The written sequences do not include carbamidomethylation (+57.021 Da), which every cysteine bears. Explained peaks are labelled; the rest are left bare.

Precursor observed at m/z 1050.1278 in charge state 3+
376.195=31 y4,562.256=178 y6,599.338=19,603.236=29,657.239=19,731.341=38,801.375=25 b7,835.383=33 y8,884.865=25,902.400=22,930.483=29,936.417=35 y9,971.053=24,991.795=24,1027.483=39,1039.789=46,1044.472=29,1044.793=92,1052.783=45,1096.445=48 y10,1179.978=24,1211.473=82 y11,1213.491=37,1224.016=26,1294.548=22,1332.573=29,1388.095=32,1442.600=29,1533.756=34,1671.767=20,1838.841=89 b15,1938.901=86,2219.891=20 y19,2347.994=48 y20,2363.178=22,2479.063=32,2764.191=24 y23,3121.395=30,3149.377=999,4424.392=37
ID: VVGETWEKPYQGWMM(ox)VDCTCLGEGSGR - 0.40 or VVGETWEKPYQGWM(ox)MVDCTCLGEGSGR - 0.35 or VVGETWEKP(ox)YQGWMMVDCTCLGEGSGR - 0.10
The doubt is over which residue is modified.
Organism: Homo sapiens

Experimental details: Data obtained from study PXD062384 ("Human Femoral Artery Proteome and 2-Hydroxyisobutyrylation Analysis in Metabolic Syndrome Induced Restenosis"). This one is from Homo sapiens. Enzymatic digestion was performed using trypsin. Source instrument: timsTOF Pro. Multiply charged fragments may be listed at their singly charged m/z, since the data were charge-deconvoluted.